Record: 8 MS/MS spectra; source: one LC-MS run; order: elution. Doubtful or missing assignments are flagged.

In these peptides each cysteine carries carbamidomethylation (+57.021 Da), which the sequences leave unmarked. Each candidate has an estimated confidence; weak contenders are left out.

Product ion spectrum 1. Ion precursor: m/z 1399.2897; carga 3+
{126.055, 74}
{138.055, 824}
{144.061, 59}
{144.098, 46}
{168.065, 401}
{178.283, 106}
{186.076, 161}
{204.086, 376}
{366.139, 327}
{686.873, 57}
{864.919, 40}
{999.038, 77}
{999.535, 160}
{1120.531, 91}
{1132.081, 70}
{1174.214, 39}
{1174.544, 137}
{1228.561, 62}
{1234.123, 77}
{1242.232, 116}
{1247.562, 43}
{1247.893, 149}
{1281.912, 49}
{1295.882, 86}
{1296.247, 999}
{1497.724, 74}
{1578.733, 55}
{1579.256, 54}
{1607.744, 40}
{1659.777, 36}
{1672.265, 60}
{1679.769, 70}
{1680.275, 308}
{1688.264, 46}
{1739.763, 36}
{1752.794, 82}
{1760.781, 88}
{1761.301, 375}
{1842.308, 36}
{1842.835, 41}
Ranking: not identified

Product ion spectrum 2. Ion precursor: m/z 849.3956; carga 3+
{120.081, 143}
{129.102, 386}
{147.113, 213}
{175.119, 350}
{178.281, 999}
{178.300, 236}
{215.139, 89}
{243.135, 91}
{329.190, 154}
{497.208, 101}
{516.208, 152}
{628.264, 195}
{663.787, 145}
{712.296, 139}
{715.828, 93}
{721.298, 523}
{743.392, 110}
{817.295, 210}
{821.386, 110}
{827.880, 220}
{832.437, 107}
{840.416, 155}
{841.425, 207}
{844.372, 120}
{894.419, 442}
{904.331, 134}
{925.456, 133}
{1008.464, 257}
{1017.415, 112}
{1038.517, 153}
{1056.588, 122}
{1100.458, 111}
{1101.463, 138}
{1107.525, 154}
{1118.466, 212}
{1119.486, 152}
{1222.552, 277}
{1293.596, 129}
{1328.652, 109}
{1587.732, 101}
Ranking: no confident match

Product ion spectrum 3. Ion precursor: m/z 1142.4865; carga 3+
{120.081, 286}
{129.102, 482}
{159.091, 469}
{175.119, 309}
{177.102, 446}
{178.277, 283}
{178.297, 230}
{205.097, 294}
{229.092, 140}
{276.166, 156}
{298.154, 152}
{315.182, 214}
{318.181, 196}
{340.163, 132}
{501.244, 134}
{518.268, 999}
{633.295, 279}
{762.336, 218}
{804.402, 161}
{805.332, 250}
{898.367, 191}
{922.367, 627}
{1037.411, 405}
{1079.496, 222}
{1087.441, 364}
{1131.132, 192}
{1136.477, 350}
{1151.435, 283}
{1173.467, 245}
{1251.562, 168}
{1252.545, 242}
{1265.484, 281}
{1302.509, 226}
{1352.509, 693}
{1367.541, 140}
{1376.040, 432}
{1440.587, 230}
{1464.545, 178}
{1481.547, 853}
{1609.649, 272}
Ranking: no reliable match
Part of the spectrum fits: GFLNNKFEEGDSSGFWKESNNDCEDNQTR, 3+, precursor 1142.15. Ions: 175.119 = y1, 205.097 = b2, 276.166 = y2, 318.181 = b3, 518.268 = y4, 633.295 = y5, 762.336 = y6, 922.367 = y7, 1151.435 = y9, 1251.562 = b11, 1265.484 = y10, 1352.509 = y11, 1481.547 = y12, 1609.649 = y13

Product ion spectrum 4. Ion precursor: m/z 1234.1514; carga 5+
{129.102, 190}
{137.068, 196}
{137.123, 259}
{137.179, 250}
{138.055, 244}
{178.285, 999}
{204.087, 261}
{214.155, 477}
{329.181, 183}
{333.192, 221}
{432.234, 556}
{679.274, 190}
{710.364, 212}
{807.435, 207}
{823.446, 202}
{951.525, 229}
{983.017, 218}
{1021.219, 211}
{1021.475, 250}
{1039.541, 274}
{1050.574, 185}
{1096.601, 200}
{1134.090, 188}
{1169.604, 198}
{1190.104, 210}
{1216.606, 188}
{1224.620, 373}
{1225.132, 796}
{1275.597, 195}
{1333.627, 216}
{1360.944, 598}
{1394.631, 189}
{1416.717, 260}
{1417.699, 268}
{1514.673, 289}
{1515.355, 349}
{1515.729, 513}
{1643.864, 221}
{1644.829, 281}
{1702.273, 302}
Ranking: unknown

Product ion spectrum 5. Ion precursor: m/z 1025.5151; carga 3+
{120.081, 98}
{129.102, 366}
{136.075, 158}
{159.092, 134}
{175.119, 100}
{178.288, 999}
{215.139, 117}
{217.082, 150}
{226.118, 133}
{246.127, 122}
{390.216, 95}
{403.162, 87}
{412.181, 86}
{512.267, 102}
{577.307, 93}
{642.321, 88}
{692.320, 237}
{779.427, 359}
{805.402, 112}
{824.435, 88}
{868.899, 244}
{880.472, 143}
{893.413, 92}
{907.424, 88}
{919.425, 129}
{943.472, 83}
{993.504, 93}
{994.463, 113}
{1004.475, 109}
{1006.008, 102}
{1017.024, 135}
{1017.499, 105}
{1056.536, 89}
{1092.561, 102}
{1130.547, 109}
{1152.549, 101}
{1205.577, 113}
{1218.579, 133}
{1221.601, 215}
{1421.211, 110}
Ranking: unknown

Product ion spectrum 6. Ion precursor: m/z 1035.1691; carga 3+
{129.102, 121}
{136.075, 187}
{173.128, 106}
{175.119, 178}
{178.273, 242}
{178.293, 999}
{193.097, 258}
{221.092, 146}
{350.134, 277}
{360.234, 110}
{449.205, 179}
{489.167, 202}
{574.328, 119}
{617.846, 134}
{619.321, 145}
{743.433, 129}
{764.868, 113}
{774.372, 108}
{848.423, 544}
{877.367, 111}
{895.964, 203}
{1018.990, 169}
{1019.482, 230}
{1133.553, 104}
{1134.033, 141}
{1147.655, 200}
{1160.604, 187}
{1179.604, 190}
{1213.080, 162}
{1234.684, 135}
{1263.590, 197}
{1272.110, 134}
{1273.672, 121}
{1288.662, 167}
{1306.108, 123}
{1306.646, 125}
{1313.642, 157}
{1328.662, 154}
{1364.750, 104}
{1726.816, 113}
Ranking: unidentified

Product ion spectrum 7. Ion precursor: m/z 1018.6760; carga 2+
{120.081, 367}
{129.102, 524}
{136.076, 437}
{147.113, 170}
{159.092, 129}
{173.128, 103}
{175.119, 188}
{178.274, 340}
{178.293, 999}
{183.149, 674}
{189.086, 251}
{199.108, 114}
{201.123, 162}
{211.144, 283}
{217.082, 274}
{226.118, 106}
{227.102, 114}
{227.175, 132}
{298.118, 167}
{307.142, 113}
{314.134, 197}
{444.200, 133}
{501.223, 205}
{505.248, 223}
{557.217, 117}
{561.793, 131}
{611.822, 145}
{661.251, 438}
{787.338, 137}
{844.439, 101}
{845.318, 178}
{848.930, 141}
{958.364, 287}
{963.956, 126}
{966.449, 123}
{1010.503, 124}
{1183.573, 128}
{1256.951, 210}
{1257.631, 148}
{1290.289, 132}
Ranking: unknown

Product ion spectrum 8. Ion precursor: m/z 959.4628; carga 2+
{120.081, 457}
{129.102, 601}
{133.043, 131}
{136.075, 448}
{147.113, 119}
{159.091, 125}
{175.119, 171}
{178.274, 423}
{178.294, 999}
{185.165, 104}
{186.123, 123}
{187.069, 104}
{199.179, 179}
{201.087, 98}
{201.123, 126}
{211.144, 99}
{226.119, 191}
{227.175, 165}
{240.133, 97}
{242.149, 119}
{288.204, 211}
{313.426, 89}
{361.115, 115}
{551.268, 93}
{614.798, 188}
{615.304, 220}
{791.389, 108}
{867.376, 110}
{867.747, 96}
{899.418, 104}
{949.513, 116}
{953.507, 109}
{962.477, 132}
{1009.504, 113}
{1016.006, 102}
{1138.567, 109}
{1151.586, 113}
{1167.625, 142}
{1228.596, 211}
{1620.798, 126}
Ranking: no confident match

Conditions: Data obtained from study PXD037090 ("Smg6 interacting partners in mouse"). Organism of origin: Mus musculus. Conditions of this sample: material: chromatoid body from testis; genotype: Smg6 germ-cell conditional knockout (Ngn3-Cre); extract: DDX4 immunoprecipitation (chromatoid body isolation). Digestion was done with trypsin. MS2 spectra: HCD, acquired on LTQ Orbitrap Elite.